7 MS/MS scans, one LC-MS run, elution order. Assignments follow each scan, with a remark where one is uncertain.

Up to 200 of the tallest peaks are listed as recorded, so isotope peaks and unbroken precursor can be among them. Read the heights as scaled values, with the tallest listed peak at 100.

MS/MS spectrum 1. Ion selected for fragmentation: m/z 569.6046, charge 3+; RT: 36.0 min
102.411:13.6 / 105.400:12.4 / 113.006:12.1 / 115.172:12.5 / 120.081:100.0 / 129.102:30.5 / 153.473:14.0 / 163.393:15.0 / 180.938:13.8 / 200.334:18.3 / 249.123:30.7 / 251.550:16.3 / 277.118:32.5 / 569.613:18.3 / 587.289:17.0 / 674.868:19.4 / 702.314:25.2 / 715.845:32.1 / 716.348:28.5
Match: FELEKDDKDSSTHR, probability 0.60
Ions assigned:
immonium F 120.081
a_2 249.123
b_2 277.118
y_5 587.289
y_6 702.314
y_12++ 715.845
y_12++ isotope 716.348

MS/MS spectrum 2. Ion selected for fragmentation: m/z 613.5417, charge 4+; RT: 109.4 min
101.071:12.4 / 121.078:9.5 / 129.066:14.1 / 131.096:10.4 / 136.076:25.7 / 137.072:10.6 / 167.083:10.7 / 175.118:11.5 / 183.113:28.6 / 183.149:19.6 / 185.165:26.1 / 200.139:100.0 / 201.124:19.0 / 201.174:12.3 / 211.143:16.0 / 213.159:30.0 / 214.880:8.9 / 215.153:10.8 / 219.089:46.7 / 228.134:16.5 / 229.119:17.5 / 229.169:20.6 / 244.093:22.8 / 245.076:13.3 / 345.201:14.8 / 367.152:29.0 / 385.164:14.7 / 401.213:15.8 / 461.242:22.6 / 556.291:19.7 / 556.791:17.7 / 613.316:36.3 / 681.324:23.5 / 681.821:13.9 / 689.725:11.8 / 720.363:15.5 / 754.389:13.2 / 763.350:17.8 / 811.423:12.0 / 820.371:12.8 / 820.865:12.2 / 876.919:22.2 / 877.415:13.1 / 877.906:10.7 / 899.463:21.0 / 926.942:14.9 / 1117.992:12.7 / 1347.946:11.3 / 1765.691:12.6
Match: NLGADEVLDYHSTDYTQKPER, probability 0.90
Cleavages seen: 7 of 20; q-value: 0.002; Order not shown by the fragments: N1-L2, G3-V7, D9-Y10, H11-D14, Y15-K18, P19-E20
Ions assigned:
immonium Q 101.071
immonium Y 136.076
y_1 175.118
a_2 200.139
b_2 228.134
int. GAD 244.093
y_3 401.213
y_7++ 461.242
y_11++ 681.324
y_11++ isotope 681.821
y_13++ 820.371
y_13++ isotope 820.865
y_14++ 876.919
y_14++ isotope 877.415

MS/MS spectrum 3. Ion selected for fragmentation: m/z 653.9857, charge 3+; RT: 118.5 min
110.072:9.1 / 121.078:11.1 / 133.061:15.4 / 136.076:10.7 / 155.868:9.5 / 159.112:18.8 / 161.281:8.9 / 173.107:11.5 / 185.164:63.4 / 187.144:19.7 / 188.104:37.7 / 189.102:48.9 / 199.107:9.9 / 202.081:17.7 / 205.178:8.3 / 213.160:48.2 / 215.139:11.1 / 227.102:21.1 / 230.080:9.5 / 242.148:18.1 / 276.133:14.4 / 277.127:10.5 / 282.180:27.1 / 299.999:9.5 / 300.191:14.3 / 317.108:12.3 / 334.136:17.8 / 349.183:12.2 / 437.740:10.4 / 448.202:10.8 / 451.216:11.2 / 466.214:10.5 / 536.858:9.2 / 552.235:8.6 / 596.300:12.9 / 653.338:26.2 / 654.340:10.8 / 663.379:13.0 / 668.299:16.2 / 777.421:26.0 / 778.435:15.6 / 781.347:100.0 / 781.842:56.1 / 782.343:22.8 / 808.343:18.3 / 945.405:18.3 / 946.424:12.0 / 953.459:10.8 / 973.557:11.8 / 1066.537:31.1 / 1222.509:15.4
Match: LVSVPELNYHADSADSSR, probability 0.90
Cleavages seen: 8 of 17; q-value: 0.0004; Order not shown by the fragments: L1-V2, P5-E6, N8-Y9, A11-D15, S16-R18
Ions assigned:
immonium H 110.072
immonium Y 136.076
a_2 185.164
b_2 213.160
b_3-H2O 282.180
b_3 300.191
y_3 349.183
y_12++ 668.299
y_14++ 781.347
y_14++ isotope 781.842
y_14++ 2nd isotope 782.343
y_8 808.343
y_9 945.405
y_11 1222.509

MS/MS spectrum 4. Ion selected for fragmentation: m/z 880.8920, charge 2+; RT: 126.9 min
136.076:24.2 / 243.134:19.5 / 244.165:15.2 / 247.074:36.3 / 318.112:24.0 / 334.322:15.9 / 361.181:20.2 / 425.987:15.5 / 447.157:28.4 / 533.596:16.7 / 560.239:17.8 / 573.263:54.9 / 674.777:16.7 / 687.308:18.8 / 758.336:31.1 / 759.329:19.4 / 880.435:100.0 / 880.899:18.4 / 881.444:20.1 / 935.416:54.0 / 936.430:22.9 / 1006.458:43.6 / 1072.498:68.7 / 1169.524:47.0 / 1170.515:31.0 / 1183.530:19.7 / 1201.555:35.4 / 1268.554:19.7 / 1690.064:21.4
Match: DMAELEGGSIANPDEGR, probability 0.99
Cleavages seen: 9 of 16; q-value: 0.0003; Order not shown by the fragments: D1-M2, G7-I10, P13-D14, E15-R17
Ions assigned:
int. EL 243.134
b_2 247.074
b_3 318.112
y_3 361.181
b_4 447.157
b_5 560.239
y_5 573.263
y_6 687.308
y_7 758.336
y_11 1072.498
y_12-H2O 1183.530
y_12 1201.555
b_13-NH3 1268.554

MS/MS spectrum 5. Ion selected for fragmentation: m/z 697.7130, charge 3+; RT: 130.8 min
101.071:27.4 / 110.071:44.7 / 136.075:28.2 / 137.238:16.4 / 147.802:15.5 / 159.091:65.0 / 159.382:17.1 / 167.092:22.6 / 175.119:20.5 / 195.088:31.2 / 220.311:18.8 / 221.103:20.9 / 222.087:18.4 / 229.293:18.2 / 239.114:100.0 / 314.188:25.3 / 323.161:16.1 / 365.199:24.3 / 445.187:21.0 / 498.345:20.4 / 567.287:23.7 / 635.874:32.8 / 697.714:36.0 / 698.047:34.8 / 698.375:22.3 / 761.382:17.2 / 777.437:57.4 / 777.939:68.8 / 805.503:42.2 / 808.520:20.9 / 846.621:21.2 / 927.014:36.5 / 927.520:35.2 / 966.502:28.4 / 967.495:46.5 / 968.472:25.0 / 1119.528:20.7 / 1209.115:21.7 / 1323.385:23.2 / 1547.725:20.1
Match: THLADPWHNTIAHVIIPR, probability 0.45 / THLADPWHNTIAHVLIPR, probability 0.45
The sequence fits with Ile and with Leu.
Ions assigned under the best match:
immonium H 110.071
immonium W 159.091
y_1 175.119
b_2-H2O 221.103
b_2 239.114
y_4 498.345
y_11++ 635.874
precursor+++ 697.714
precursor+++ isotope 698.047
y_13++ 777.437
y_13++ isotope 777.939
y_7 805.503
y_16++ 927.014
y_16++ isotope 927.520

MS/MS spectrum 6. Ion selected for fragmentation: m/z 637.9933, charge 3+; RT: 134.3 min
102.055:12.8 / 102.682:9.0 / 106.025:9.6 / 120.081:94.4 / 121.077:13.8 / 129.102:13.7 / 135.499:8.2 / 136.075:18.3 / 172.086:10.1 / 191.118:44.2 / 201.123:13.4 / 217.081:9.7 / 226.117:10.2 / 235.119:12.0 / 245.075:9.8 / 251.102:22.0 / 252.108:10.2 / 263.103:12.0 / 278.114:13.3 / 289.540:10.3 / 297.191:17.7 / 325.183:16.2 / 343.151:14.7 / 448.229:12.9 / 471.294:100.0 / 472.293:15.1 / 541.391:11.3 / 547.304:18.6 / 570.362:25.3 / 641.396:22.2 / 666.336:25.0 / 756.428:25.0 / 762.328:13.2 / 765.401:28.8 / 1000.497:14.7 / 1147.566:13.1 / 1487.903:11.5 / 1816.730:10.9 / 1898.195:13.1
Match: AFPHNVVFDEDAVPAGVK, probability 0.90
Cleavages seen: 7 of 17; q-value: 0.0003; Order not shown by the fragments: A1-V6, D9-E10, P14-K18
Ions assigned:
immonium E 102.055
immonium F 120.081
y_1-H2O 129.102
a_2 191.118
int. DE-CO 217.081
int. PAG 226.117
int. PH 235.119
int. DE 245.075
int. HN 252.108
int. FD 263.103
b_8-NH3++ 448.229
y_5 471.294
y_5 isotope 472.293
int. PHNVV 547.304
y_6 570.362
y_7 641.396
b_6 666.336
y_8 756.428
b_7 765.401
y_10 1000.497
y_11 1147.566

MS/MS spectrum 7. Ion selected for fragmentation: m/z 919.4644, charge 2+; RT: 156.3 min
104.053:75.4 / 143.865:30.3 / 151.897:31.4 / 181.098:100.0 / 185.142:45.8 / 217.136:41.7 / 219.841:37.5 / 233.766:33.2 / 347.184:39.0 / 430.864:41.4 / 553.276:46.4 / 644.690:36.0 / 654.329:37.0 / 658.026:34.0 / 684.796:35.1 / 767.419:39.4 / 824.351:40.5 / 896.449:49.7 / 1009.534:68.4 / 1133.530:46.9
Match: LGMIDGNQIETISFSGR, probability 0.90
Cleavages seen: 4 of 16; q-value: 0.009; Order not shown by the fragments: L1-Q8, T11-I12, S13-R17
Ions assigned:
immonium M 104.053
y_5 553.276
y_7 767.419
y_8 896.449
y_9 1009.534

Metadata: The material is from Physcomitrium patens. Sample conditions: material: protonema; treatment: high light; time: 1 h; mixed genotypes: wild type background (plastid roGFP2 sensor line) and gr1 knockout. The protease here was trypsin. Run on Q Exactive, fragmented with HCD.